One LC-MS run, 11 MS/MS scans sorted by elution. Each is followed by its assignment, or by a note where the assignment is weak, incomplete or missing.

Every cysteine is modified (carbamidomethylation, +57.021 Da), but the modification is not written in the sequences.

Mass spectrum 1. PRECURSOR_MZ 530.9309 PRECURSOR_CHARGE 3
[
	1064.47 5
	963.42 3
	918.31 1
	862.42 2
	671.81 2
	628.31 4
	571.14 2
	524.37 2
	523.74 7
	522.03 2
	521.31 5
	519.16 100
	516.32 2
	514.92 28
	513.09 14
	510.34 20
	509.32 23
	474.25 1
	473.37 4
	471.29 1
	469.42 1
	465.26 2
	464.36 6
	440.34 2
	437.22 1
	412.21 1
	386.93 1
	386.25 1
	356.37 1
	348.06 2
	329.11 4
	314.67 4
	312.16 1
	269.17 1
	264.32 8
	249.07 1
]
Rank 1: TM(ox)VKPDSSTTPTPGR
Reliability: 99%
Peak assignments:
m/z 509.32: y5-H2O
m/z 264.32: y5++
m/z 523.74: b10-H2O++
m/z 1064.47: b10
m/z 628.31: y6
m/z 473.37: b9-H2O++
m/z 329.11: y3
m/z 314.67: y6++
m/z 963.42: b9
m/z 249.07: b2

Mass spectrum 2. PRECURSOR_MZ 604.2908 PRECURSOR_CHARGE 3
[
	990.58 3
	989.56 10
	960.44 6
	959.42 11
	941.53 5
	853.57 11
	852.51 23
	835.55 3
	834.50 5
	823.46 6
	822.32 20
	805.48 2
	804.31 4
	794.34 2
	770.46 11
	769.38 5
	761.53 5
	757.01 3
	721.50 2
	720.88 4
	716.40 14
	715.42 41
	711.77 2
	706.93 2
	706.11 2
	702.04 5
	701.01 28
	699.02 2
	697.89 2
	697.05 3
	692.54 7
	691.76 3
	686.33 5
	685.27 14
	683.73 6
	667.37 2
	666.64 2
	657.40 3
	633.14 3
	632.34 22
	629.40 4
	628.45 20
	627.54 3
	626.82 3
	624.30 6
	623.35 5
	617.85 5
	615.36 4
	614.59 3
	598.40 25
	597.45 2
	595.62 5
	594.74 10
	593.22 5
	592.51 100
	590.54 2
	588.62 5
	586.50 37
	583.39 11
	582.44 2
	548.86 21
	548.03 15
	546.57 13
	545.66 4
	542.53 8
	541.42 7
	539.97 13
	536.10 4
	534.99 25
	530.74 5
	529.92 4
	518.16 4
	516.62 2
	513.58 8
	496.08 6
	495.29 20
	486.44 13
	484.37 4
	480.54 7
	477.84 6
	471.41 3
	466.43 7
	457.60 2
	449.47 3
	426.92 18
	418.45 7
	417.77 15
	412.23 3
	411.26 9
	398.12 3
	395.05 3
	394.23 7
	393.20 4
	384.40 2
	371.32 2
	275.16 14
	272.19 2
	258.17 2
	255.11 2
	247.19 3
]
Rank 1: VVVEEFMNSH(ox)DHVPR
Reliability: 15%
Lower-ranked matches: VVVEEFM(ox)NSHDHVPR (prob. 10%)
Same sequence; the site is what is uncertain.
Peak assignments (first sequence):
m/z 598.40: precursor-H2O+++
m/z 628.45: y10++
m/z 417.77: b7++
m/z 685.27: b6-H2O
m/z 546.57: b14+++ or y9-NH3++
m/z 770.46: b13++
m/z 594.74: b10++
m/z 834.50: b7
m/z 686.33: b6-H2O iso1
m/z 623.35: y5
m/z 835.55: b7 iso1
m/z 272.19: y2
m/z 371.32: y3

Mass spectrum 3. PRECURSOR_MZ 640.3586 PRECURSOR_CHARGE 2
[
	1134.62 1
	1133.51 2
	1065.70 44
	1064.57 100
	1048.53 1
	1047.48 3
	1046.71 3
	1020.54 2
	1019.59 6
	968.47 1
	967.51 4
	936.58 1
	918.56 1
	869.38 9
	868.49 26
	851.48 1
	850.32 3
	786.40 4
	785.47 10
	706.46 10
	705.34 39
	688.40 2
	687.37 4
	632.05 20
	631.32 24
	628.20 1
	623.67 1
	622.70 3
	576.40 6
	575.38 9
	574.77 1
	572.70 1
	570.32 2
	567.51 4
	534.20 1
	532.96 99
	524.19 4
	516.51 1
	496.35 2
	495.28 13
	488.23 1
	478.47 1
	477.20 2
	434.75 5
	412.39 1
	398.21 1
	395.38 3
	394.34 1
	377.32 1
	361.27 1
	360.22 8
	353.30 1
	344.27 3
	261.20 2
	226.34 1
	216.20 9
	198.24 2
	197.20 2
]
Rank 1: SKPVYPLPHNK
Reliability: 99%
Peak assignments:
m/z 1064.57: y9
m/z 532.96: y9++
m/z 1065.70: y9 iso1
m/z 705.34: y6
m/z 868.49: y7
m/z 631.32: precursor-H2O++
m/z 495.28: y4
m/z 706.46: y6 iso1
m/z 785.47: b7
m/z 869.38: y7 iso1
m/z 575.38: b5
m/z 216.20: b2
m/z 1019.59: b9
m/z 434.75: y7++
m/z 567.51: b10++
m/z 786.40: b7 iso1
m/z 967.51: y8
m/z 687.37: y6-H2O
m/z 395.38: b4-NH3
m/z 477.20: y4-H2O
m/z 1133.51: b10
m/z 1020.54: b9 iso1
m/z 261.20: y2
m/z 496.35: y4 iso1
m/z 968.47: y8 iso1
m/z 1134.62: b10 iso1
m/z 398.21: y3

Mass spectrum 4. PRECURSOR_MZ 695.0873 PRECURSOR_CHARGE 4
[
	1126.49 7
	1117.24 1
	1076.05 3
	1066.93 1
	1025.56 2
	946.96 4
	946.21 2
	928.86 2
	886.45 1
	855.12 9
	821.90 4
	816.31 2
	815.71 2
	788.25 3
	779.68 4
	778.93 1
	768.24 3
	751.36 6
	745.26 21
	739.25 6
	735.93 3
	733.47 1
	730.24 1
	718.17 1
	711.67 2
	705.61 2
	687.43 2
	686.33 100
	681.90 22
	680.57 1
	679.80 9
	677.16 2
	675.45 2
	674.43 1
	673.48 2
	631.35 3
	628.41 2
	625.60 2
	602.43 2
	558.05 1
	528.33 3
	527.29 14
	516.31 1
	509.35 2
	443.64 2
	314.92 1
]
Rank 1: no reliable match

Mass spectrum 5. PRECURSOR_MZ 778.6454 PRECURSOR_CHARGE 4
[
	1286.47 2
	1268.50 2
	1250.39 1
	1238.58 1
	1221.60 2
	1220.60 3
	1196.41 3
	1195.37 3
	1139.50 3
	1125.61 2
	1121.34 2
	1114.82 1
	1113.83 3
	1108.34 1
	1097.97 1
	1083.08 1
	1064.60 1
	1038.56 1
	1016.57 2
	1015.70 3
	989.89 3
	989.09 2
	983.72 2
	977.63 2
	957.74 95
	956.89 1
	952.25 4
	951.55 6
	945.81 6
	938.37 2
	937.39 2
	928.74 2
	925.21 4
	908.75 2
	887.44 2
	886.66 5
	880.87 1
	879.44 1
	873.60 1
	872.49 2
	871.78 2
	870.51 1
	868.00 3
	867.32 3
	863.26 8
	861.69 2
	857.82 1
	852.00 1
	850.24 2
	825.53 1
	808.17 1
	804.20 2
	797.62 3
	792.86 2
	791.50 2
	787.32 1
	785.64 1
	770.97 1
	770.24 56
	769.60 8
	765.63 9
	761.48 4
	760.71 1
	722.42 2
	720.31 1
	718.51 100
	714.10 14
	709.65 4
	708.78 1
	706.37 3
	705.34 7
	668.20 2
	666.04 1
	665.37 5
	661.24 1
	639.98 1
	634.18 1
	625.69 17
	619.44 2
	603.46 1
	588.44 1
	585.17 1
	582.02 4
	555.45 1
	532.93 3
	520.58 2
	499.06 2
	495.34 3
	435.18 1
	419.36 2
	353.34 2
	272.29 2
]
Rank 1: ELPDANTRPEDLW(ox)AAHSKPVYPLPHNK
Reliability: 30%
Lower-ranked matches: ELPDANTRPEDLWAAH(ox)SKPVYPLPHNK (prob. 15%); ELPDANTRPEDLWAAHSKP(ox)VYPLPHNK (prob. 15%)
Same sequence; the site is what is uncertain.
Peak assignments (first sequence):
m/z 625.69: y16+++
m/z 863.26: y22+++
m/z 705.34: y6
m/z 532.93: y9++
m/z 706.37: y6 iso1
m/z 1220.60: b11-H2O
m/z 495.34: y4

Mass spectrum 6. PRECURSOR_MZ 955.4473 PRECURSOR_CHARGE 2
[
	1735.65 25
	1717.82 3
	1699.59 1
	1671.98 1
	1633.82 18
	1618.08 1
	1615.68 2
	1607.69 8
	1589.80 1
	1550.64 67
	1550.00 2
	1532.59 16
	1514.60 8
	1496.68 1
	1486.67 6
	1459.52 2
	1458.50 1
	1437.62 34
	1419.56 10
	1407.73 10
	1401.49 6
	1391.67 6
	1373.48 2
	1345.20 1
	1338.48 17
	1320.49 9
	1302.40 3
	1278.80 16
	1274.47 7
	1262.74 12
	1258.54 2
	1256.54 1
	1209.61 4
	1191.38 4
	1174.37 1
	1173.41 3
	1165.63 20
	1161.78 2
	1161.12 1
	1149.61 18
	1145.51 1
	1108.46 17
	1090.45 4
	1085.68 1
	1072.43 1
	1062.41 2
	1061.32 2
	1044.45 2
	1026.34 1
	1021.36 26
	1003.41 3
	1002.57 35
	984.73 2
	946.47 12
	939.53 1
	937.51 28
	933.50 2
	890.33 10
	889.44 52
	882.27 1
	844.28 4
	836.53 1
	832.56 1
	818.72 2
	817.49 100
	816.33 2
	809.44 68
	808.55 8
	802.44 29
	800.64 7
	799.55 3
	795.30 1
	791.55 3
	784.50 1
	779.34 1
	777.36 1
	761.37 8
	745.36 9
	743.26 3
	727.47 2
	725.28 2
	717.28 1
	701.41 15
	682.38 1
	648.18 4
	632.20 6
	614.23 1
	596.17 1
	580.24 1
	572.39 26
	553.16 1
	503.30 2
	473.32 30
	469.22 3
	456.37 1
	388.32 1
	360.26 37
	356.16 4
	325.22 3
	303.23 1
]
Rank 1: M(ox)EPEELM(diox)LSTEVIGQR
Reliability: 90%
Peak assignments:
m/z 817.49: y14++
m/z 1550.64: b13
m/z 889.44: y8
m/z 360.26: y3
m/z 1002.57: y9
m/z 1437.62: b12
m/z 473.32: y4
m/z 802.44: y7
m/z 572.39: y5
m/z 1021.36: b8
m/z 1735.65: b15
m/z 1165.63: y10
m/z 1633.82: y14
m/z 1108.46: b9
m/z 1338.48: b11
m/z 1278.80: y11
m/z 1532.59: b13-H2O
m/z 701.41: y6
m/z 946.47: precursor-H2O++
m/z 1419.56: b12-H2O
m/z 1407.73: y12
m/z 745.36: b6
m/z 1320.49: b11-H2O
m/z 808.55: y14-H2O++
m/z 1607.69: b14
m/z 632.20: b5
m/z 1090.45: b9-H2O
m/z 1209.61: b10
m/z 356.16: b3-H2O
m/z 1191.38: b10-H2O
m/z 1717.82: b15-H2O
m/z 303.23: y2

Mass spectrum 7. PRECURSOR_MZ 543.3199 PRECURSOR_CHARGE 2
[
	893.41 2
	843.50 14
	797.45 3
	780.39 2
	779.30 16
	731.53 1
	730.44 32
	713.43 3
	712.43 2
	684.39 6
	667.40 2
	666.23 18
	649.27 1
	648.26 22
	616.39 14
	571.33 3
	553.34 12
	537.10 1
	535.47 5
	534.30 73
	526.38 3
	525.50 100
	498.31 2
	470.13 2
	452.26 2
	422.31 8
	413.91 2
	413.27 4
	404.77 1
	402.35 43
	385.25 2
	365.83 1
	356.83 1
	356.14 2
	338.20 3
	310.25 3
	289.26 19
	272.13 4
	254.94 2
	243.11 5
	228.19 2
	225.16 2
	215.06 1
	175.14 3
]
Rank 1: Q(deam)LINTLLNR
Reliability: 99%
Peak assignments:
m/z 534.30: precursor-H2O++
m/z 402.35: y3
m/z 730.44: y6
m/z 289.26: y2
m/z 843.50: y7
m/z 616.39: y5
m/z 553.34: b5-H2O
m/z 422.31: y7++
m/z 684.39: b6
m/z 243.11: b2
m/z 272.13: y2-NH3
m/z 413.27: y7-H2O++
m/z 175.14: y1
m/z 338.20: b3-H2O
m/z 797.45: b7
m/z 713.43: y6-NH3
m/z 571.33: b5
m/z 712.43: y6-H2O
m/z 452.26: b4-H2O
m/z 385.25: y3-NH3
m/z 356.14: b3
m/z 498.31: y4-NH3
m/z 225.16: b2-H2O
m/z 731.53: y6 iso1

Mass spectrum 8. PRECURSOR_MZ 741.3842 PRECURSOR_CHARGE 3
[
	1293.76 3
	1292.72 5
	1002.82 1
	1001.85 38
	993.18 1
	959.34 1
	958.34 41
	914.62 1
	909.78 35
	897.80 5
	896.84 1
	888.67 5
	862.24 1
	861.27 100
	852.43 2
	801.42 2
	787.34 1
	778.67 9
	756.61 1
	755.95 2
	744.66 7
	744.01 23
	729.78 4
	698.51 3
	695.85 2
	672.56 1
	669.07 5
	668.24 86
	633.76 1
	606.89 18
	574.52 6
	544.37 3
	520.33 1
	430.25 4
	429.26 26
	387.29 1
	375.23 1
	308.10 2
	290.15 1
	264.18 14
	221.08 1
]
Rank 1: GM(diox)SPPPLDAPLSIIEKDPNAK
Reliability: 85%
Peak assignments:
m/z 861.27: y16++
m/z 668.24: y19+++
m/z 958.34: y18++
m/z 1001.85: y19++
m/z 909.78: y17++
m/z 429.26: y4
m/z 606.89: y17+++
m/z 574.52: y16+++
m/z 888.67: b17-H2O++
m/z 897.80: b17++
m/z 430.25: y4 iso1
m/z 698.51: y13++
m/z 544.37: y5

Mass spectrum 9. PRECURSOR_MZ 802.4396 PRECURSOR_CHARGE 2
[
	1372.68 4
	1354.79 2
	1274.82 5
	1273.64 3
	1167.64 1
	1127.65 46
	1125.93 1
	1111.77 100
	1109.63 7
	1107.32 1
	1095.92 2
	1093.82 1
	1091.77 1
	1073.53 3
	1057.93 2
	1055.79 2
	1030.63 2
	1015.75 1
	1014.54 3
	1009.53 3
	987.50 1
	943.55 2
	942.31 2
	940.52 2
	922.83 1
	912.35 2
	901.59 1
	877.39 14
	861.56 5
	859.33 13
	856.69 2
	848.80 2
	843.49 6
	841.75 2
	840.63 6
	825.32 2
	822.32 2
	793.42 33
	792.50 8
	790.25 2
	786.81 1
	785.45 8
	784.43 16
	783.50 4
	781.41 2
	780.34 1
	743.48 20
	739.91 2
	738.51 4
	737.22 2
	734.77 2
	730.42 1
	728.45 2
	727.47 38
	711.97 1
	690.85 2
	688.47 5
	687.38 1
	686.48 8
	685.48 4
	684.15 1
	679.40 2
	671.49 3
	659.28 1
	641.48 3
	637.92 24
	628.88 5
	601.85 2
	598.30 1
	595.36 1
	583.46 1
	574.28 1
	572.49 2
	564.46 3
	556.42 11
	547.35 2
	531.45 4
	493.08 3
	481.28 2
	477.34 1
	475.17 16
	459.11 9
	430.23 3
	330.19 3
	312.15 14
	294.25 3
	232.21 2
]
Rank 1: DLTFPSSIP(ox)VSLVGR
Reliability: 35%
Lower-ranked matches: DLTFP(ox)SSIPVSLVGR (prob. 20%)
Same sequence; the site is what is uncertain.
Peak assignments (first sequence):
m/z 1127.65: y11
m/z 793.42: precursor-H2O++
m/z 637.92: y12++
m/z 743.48: y7
m/z 312.15: b3-H2O
m/z 556.42: b5-H2O
m/z 459.11: b4-H2O
m/z 1109.63: y11-H2O
m/z 843.49: b8-H2O
m/z 861.56: b8
m/z 1274.82: y12
m/z 688.47: y13++
m/z 531.45: y5
m/z 1372.68: b13
m/z 564.46: y11++
m/z 330.19: b3
m/z 1073.53: b10
m/z 1273.64: b12
m/z 943.55: y9
m/z 856.69: y8

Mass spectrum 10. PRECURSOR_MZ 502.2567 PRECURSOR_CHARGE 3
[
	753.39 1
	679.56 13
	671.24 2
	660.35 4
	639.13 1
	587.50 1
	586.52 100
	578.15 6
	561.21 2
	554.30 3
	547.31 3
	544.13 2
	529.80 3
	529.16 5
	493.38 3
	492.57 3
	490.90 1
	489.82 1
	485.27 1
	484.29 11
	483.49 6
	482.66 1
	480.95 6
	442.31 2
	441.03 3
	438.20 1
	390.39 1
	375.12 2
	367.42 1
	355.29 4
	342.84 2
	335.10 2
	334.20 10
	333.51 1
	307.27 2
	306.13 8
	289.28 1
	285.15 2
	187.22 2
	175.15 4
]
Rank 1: FWNIFHLQP(ox)MR
Reliability: 25%
Lower-ranked matches: FWNLFHLQP(ox)MR (prob. 25%); FWNIFHLQPM(ox)R (prob. 25%)
Peak assignments (first sequence):
m/z 586.52: y9++
m/z 679.56: y10++
m/z 334.20: b2
m/z 306.13: y2
m/z 175.15: y1
m/z 660.35: y5
m/z 547.31: y4
m/z 561.21: b4

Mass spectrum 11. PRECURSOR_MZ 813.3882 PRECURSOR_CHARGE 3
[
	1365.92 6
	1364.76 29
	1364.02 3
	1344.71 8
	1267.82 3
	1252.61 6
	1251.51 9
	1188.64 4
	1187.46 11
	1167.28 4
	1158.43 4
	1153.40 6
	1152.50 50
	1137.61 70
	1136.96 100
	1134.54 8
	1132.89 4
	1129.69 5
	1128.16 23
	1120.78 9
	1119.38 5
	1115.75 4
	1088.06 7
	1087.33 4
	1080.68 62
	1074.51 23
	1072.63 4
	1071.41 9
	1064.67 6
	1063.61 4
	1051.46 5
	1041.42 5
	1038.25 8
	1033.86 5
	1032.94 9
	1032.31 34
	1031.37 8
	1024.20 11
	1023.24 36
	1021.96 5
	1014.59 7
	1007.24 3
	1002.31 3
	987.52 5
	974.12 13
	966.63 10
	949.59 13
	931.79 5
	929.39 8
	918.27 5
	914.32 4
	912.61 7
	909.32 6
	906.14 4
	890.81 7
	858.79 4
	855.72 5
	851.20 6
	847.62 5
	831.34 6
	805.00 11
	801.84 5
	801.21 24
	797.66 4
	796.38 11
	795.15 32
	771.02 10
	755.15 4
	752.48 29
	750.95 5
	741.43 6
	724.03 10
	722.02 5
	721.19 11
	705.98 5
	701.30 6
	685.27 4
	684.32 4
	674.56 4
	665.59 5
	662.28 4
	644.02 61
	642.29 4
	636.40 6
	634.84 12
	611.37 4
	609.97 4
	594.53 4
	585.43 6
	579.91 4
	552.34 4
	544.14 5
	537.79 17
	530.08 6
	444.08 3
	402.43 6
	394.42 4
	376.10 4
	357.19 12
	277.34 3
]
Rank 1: DIKW(ox)EDDGVLVNSTDLDIDLF
Reliability: 70%
Peak assignments:
m/z 1136.96: b20++
m/z 1080.68: b19++
m/z 644.02: b11++
m/z 1152.50: y10
m/z 1023.24: b18++
m/z 795.15: b14++
m/z 1364.76: y12
m/z 1128.16: b20-H2O++
m/z 1074.51: b9
m/z 537.79: b9++
m/z 357.19: b3
m/z 634.84: b11-H2O++
m/z 1187.46: b10
m/z 966.63: b17++
m/z 1071.41: b19-H2O++
m/z 1251.51: y11
m/z 1134.54: y10-H2O
m/z 1365.92: y12 iso1
m/z 1252.61: y11 iso1
m/z 1153.40: y10 iso1
m/z 918.27: b7
m/z 1188.64: b10 iso1

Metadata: The biological material was derived from Arabidopsis thaliana. Recorded for this sample: material: recombinant phototropin2 protein. Enzyme used for proteolysis: trypsin. Fragmentation by CID; spectra measured on LTQ Orbitrap. Expect fragment mass errors of up to 0.5 m/z.